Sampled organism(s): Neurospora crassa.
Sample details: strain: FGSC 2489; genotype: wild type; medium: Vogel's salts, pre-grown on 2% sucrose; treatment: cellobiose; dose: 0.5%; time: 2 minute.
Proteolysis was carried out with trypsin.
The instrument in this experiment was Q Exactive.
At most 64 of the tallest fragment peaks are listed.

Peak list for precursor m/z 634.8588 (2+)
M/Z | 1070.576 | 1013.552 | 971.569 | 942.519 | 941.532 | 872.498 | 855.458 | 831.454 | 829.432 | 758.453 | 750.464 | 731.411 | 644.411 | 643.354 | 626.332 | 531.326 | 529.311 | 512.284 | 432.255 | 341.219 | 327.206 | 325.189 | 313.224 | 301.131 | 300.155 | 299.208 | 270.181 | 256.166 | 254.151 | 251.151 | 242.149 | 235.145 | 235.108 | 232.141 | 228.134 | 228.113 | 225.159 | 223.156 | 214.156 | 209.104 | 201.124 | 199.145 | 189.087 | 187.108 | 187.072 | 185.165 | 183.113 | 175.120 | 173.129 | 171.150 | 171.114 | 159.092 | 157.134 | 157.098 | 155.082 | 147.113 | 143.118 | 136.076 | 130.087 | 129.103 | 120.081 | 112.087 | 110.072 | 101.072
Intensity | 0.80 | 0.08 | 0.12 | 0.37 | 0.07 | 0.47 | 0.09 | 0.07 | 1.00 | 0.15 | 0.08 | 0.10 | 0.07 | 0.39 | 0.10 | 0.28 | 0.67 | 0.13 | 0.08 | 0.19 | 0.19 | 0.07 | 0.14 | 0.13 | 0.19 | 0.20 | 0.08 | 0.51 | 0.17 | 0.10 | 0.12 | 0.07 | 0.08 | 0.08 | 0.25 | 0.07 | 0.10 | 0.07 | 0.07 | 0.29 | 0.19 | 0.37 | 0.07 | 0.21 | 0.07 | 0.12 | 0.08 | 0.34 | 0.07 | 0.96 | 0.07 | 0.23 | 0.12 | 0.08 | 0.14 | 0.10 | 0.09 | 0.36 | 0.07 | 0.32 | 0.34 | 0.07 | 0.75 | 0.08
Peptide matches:
1. VVGAIWNPSLGR - high, 99%
Elemental formula: C58H93N17O15 | Calculated monoisotopic mass: 1267.7037 Da | Error: -0.5 ppm | Matched intensity: 60% | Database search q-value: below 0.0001 | Organism: Neurospora crassa | Order not shown by the fragments: S9-L10
Ions assigned:
112.087 → imm R-NH3
129.103 → VG-CO internal
143.118 → LG-CO internal
157.098 → VG internal
159.092 → imm W
171.114 → LG internal
171.150 → a2
173.129 → SL-CO internal
175.120 → y1
183.113 → SL-H2O internal
199.145 → b2
201.124 → SL internal
228.134 → VGA internal
232.141 → y2
242.149 → GAI internal
256.166 → b3
299.208 → a4
301.131 → WN internal
327.206 → b4
341.219 → VGAI internal
432.255 → y4
512.284 → y5-NH3
529.311 → y5
626.332 → y6-NH3
643.354 → y6
829.432 → y7
942.519 → y8
1013.552 → y9
1070.576 → y10